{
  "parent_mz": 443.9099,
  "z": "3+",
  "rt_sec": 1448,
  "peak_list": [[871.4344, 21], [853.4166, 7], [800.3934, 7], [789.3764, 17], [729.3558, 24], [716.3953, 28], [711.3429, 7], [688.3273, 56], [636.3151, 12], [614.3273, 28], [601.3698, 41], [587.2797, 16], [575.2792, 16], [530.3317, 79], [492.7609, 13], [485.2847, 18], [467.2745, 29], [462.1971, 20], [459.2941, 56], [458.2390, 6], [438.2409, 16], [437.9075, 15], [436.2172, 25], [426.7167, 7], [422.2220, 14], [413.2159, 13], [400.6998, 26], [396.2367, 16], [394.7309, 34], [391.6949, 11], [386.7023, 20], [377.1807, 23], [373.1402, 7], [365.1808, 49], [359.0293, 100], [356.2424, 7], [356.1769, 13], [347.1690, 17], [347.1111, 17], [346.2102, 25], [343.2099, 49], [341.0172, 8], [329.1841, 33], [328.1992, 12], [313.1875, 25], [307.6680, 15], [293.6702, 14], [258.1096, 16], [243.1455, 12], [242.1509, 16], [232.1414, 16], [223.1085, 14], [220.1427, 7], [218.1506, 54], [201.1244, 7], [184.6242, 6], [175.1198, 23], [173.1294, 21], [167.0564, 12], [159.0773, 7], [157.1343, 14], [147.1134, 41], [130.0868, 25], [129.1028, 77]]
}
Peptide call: RKAEEDAALQAK
Probability: 0.99
Modified residues: none
Molecular formula: C55H96N18O20
Monoisotopic mass: 1328.7048 Da
Share of listed intensity explained: 59%
Organism: Homo sapiens
Precursor neutral mass: 1328.708 Da
Order not fixed by the main ion series: R1-A3
Interpreted peaks:
mz,ion
530.3317,y5
129.1028,y1-H2O
459.2941,y4
218.1506,y2
365.1808,b6++
147.1134,y1
601.3698,y6
329.1841,y3-NH3
467.2745,b4-H2O
716.3953,y7
614.3273,b5
400.6998,b7++
346.2102,y3
130.0868,y1-NH3
313.1875,int ALQ
436.2172,b8++
729.3558,b6
871.4344,b8
485.2847,b4
242.1509,int LQ
258.1096,int DAA
438.2409,parent-H2O+++ iso1
307.6680,b5++
437.9075,parent-H2O+++
492.7609,b9++
356.1769,b6-H2O++
328.1992,y3-H2O
243.1455,b4++
391.6949,b7-H2O++
201.1244,y2-NH3
356.2424,b3
711.3429,b6-H2O
800.3934,b7
853.4166,b8-H2O

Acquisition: This sample is of Homo sapiens origin. The sample: strain: A375 melanoma cell line; material: cells; extract: streptavidin enrichment of biotinylated proteins. The proteins had been digested by trypsin. Instrument: Q Exactive; fragmentation: HCD.